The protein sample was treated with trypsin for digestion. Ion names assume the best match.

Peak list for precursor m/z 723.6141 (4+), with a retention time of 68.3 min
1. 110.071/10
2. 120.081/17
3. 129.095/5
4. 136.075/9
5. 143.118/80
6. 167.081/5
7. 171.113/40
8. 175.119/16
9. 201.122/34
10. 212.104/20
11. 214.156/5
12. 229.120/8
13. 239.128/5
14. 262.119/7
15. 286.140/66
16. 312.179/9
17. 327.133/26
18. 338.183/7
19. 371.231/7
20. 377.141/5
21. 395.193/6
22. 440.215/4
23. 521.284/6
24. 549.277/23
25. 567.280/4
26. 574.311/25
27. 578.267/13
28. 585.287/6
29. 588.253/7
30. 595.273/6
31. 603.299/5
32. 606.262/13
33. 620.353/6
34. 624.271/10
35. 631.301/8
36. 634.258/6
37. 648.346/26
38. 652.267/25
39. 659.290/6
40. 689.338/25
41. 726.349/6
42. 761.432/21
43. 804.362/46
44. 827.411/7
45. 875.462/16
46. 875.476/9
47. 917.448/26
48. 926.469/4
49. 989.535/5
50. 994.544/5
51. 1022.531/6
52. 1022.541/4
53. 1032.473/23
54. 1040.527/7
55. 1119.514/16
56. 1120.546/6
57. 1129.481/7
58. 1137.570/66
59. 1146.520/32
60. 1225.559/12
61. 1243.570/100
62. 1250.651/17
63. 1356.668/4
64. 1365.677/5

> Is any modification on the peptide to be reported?
No modifications to list.

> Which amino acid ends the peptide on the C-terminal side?
Residue: arginine (R).

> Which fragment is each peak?
y1+ +R 175.119, y2+ +H 312.179, y4+ +YV 574.311, y5+ +D 689.338, y6+ +D 804.362, y7+ +I 917.448, y8+ +D 1032.473, y9+ +N 1146.520, y10+ +P 1243.570, y11+ +L 1356.668, y14+++ +NFD 578.267, b2+ +GL 171.113, b3+ +D 286.140, y9-NH3+ 1129.481, y10-H2O+ 1225.559, a2+ 143.118, int(VT) 201.122, int(PN) 212.104, int(LD) 229.120, int(NF) 262.119, int(PND) 327.133, int(VTH) 338.183, int(DIPN) 440.215, int(PNVTH) 549.277, int(PNVTHV) 648.346, immonium H 110.071, immonium F 120.081, immonium Y 136.075

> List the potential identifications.
  GLDIPNVTHVINFDLPNDIDDYVHR 99%

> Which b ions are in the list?
b2 and b3.

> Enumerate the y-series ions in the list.
y1, y2, y4, y5, y6, y7, y8, y9, y10, y11 and y14.